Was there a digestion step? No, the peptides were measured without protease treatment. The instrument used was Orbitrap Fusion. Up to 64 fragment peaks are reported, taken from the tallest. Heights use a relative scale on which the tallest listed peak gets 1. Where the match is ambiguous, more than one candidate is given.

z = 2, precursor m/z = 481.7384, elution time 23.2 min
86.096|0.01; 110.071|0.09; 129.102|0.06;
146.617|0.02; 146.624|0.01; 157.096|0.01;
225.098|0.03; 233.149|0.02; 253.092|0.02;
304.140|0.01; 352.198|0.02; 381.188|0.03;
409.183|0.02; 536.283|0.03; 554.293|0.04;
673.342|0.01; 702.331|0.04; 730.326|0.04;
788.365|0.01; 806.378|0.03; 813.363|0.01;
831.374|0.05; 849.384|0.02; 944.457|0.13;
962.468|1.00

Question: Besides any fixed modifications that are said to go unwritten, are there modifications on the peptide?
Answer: Nope.

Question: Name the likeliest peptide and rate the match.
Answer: {"GVDHPSHTL": "almost certain, 99%"}

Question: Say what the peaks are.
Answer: {"Imm-L/I": 86.096, "Imm-H": 110.071, "a2": 129.102, "b2": 157.096, "y2": 233.149, "y3-H2O": 352.198, "a4": 381.188, "b4": 409.183, "y5-H2O": 536.283, "y5": 554.293, "y6-H2O": 673.342, "a7": 702.331, "b7": 730.326, "y7-H2O": 788.365, "y7": 806.378, "b8-H2O": 813.363, "b8": 831.374, "precursor": 962.468}

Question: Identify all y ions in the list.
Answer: y2, y5 and y7.

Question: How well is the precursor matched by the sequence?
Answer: Taking 481.7381 as the calculated m/z, the error equals +0.5 ppm.

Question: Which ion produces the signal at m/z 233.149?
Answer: Ion y2 is the peak at m/z 233.149: the last 2 residues (TL), charge 1+.

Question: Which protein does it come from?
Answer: Serine/threonine-protein kinase SMG1 (SMG1, Q96Q15), residues 2524 to 2532.